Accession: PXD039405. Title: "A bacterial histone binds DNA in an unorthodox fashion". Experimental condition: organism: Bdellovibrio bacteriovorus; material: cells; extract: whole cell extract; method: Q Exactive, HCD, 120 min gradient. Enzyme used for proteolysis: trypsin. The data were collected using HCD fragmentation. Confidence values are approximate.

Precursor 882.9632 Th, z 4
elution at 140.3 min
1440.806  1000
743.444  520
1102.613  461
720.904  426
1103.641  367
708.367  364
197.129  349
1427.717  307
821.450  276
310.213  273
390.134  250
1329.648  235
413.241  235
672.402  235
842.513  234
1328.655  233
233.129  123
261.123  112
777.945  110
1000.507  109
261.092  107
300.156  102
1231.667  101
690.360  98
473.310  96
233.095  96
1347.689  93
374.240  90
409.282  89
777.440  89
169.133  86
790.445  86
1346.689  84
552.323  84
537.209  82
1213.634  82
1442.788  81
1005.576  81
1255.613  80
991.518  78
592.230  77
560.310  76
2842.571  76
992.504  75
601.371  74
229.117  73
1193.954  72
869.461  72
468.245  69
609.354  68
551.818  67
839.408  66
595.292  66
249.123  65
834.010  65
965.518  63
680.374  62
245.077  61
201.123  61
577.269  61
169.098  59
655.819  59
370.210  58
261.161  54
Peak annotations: y7+ (743.444), y10+ (1102.613), b7+ (708.367), int. VP (197.129), b14+ (1427.717), b8+ (821.450), int. PVI (310.213), y12-NH3+ (1329.648), y8-NH3++ (413.241), y6+ (672.402), y8+ (842.513), b13+ (1328.655), int. PY-CO (233.129), int. PY (261.123), int. VEA (300.156), y11+ (1231.667), b7-H2O+ (690.360), y4+ (473.310), y12+ isotope (1347.689), y3+ (374.240), int. VPVI (409.282), int. VP-CO (169.133), y12+ (1346.689), y10++ isotope (552.323), b12+ (1213.634), y9+ (1005.576), b10-H2O+ (991.518), y5+ (601.371), int. VE (229.117), y10++ (551.818), b6+ (595.292), int. TF (249.123), a7+ (680.374), int. DE (245.077), int. LS (201.123), b6-H2O+ (577.269), b13-H2O++ (655.819), int. VAAQ (370.210)
Match: IHEGGTLLSTFGDVPVIVEAFDEPYVAAQVNLK (99%)
Modified residues: none
Calculated monoisotopic mass: 3527.8188 Da
Precursor error: +1.4 ppm
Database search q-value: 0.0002
Measured neutral mass: 3527.824 Da
Order taken from the database: I1-T6, S9-G12, P15-F21, N31-K33